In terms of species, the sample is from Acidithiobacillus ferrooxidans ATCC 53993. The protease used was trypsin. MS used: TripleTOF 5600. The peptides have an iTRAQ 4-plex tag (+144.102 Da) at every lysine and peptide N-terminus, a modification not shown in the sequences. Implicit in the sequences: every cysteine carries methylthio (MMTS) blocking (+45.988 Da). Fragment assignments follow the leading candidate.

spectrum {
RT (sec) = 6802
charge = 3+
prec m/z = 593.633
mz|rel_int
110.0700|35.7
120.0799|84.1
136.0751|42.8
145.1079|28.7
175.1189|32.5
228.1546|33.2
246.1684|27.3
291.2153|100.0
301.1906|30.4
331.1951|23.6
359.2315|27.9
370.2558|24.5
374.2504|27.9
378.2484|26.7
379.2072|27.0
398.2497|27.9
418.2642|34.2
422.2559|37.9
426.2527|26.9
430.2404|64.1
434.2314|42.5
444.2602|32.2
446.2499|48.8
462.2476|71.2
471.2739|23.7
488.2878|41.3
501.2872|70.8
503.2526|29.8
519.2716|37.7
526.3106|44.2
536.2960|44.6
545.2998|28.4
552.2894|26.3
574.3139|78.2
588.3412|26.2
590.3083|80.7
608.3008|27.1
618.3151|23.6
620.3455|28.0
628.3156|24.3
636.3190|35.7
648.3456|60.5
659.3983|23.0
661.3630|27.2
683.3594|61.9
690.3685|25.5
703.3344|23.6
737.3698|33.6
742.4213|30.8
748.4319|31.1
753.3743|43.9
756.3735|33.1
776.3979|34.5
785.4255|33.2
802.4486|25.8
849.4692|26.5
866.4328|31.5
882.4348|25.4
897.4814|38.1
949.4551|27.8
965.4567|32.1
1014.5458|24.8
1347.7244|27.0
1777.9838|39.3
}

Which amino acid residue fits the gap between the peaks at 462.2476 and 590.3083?
Gap of 128.0607 observed, consistent with residue mass 128.0586 for glutamine (Q).

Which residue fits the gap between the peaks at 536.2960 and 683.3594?
Subtraction gives 147.0634, which matches the residue mass of phenylalanine (F) (147.0684).

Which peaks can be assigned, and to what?
291.2153 is y1; 422.2559 is y2; 536.2960 is y3; 683.3594 is y4; 897.4814 is y6; 462.2476 is b3; 590.3083 is b4; 753.3743 is b5; 519.2716 is y3-NH3; 398.2497 is b3-CH4SO; 526.3106 is b4-CH4SO; 965.4567 is b7-H2O; 120.0799 is imm(F); 136.0751 is imm(Y); 145.1079 is whole tag

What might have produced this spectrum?
M[Oxidation]GIQYETLFNMK
Probability: 99%

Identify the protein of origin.
NAD(P)/FAD-dependent oxidoreductase (DN052_09350, A0A2W1K2S0), residues 210 to 221.

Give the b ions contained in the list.
b3, b4 and b5.

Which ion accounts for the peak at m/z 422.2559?
m/z 422.2559 = y2; the last 2 residues (MK), charge 1+.

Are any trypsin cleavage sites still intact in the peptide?
Zero.